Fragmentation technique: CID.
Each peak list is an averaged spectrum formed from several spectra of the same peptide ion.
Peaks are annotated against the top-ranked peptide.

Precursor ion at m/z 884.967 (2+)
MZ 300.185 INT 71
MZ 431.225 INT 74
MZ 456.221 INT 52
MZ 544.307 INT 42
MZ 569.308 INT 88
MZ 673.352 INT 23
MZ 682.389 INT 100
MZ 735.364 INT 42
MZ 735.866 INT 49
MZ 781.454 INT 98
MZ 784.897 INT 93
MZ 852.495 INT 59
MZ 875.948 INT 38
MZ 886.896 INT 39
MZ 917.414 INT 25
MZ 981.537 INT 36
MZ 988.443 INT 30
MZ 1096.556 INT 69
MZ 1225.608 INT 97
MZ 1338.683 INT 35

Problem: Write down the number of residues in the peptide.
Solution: Residue count: 16.

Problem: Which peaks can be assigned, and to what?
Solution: 300.185 = b3+ | 431.225 = b4+ | 456.221 = y4+ | 544.307 = b5+ | 569.308 = y5+ | 673.352 = b6+ | 682.389 = y6+ | 735.364 = y13++ | 735.866 = y13++ isotope | 781.454 = y7+ | 784.897 = y14++ | 852.495 = y8+ | 875.948 = precursor-H2O++ | 917.414 = b8+ | 981.537 = y9+ | 988.443 = b9+ | 1096.556 = y10+ | 1225.608 = y11+ | 1338.683 = y12+

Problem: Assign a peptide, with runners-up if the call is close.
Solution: TVVMLEDEAVILHSGR (confidence 99%)

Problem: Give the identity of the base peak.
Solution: The ion y6+ gives the peak at m/z 682.389; it corresponds to the last 6 residues (ILHSGR), charge 1+.

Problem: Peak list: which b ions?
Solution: b3, b4, b5, b6, b8 and b9.

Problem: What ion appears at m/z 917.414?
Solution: For m/z 917.414, the assignment is b8+: the first 8 residues (TVVMLEDE), charge 1+.

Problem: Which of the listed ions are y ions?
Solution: y4, y5, y6, y7, y8, y9, y10, y11, y12, y13 and y14.